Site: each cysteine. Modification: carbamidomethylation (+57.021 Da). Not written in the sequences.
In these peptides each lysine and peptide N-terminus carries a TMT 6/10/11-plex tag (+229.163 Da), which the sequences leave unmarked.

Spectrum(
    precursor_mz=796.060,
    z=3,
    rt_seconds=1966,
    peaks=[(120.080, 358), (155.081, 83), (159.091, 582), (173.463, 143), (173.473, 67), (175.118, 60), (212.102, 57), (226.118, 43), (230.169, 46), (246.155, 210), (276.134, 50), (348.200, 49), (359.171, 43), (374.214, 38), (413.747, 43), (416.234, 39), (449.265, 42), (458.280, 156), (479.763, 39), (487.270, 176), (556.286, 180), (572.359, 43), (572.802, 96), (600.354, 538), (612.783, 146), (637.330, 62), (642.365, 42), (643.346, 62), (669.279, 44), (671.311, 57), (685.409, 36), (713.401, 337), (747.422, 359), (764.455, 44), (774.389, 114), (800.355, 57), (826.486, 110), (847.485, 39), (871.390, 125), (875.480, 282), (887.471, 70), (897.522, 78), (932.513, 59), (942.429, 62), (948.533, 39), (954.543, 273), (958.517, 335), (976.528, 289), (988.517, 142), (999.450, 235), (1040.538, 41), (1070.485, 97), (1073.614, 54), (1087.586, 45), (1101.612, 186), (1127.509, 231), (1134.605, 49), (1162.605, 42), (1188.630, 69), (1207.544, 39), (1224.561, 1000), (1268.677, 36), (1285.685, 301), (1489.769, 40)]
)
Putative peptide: DAALFQTWPGAGAAEDAYFR, probability 99%
Mods: only the fixed ones | Backbone bonds with an ion: 16 of 19 | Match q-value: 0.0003 | Source protein: Aconitate hydratase, mitochondrial (CTHT_0062780, G0SE79) | Residues: 328-347 | Organism: Chaetomium thermophilum | Observed mass: 2385.158 Da | Residues the ladder does not order: D1-A2, A17-F19
Fragment annotation: 120.080 -> immonium F | 155.081 -> int(PG) | 159.091 -> immonium W | 175.118 -> y1 | 226.118 -> int(PGA) | 230.169 -> cleaved tag | 276.134 -> int(FQ) | 416.234 -> b2 | 487.270 -> b3 | 556.286 -> y4 | 572.359 -> a4 | 600.354 -> b4 | 612.783 -> y12^2+ | 671.311 -> y5 | 747.422 -> b5 | 800.355 -> y6 | 847.485 -> a6 | 871.390 -> y7 | 875.480 -> b6 | 942.429 -> y8 | 948.533 -> a7 | 958.517 -> b7-H2O | 976.528 -> b7 | 999.450 -> y9 | 1070.485 -> y10 | 1127.509 -> y11 | 1134.605 -> a8 | 1162.605 -> b8 | 1207.544 -> y12-NH3 | 1224.561 -> y12
Apparently also in the isolation window: LDPSAIAGFPTVTLHLYDAR, charge 3, m/z 796.10; its peaks: 246.155 -> y2 | 458.280 -> b2 | 637.330 -> y5 | 642.365 -> b4 | 713.401 -> b5 | 774.389 -> y6 | 826.486 -> b6 | 887.471 -> y7 | 897.522 -> b7 | 954.543 -> b8 | 988.517 -> y8 | 1087.586 -> y9 | 1101.612 -> b9 | 1188.630 -> y10 | 1285.685 -> y11 | 1489.769 -> y13

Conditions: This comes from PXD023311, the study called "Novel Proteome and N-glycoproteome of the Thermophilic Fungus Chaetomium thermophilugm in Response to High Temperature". This sample is of Thermochaetoides thermophila origin. Experimental condition: strain: CGMCC 3.17990; material: mycelium; medium: CCM medium; time: 3 days growth; temperature: 30, 50 and 55 °C mixed in one TMT set; fraction: 1. The protease here was trypsin. Spectra were recorded on Q Exactive Plus using HCD fragmentation.